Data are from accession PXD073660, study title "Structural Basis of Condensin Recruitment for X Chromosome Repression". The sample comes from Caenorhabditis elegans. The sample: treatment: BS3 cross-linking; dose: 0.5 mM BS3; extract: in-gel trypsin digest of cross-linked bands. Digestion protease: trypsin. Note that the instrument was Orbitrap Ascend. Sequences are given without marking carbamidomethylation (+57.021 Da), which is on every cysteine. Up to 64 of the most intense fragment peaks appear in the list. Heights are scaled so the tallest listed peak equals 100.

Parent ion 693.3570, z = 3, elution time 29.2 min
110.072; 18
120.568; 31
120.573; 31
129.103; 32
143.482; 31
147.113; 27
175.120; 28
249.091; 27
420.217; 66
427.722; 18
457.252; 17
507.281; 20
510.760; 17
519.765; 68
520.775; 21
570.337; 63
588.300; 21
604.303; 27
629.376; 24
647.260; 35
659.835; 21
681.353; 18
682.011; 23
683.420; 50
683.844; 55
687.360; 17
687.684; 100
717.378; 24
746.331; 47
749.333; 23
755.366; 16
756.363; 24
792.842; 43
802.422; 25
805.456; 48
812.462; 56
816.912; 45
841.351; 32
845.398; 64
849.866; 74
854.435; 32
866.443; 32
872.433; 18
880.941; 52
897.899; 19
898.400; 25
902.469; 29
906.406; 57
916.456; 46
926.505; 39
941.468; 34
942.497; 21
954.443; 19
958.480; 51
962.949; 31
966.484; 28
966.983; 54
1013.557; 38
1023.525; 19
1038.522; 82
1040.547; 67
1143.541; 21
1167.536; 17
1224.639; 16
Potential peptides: {"RQTAIIENNPSHLEQAEK": "99%"}
Modifications: none | Monoisotopic mass: 2077.0552 Da | Backbone bonds with an ion: 12 of 17 | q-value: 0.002 | Precursor neutral mass: 2077.049 Da | Specificity: one end was not made by the enzyme
Labelled peaks: y1 at 147.113 | y6 at 717.378 | y7 at 854.435 | y7²⁺ at 427.722 | y8 at 941.468 | y9 at 1038.522 | y9²⁺ at 519.765 | b4 at 457.252 | b5 at 570.337 | b6 at 683.420 | b7 at 812.462 | b8 at 926.505 | b9 at 1040.547 | b9²⁺ at 520.775 | b11 at 1224.639 | b12²⁺ at 681.353 | b14²⁺ at 802.422 | b15²⁺ at 866.443 | b17²⁺ at 966.484 | y1-H2O at 129.103 | y9-H2O²⁺ at 510.760 | b9-NH3 at 1023.525 | p-H2O³⁺ at 687.360 | p-NH3³⁺ at 687.684 | immonium H at 110.072 | b17²⁺ 13C at 966.983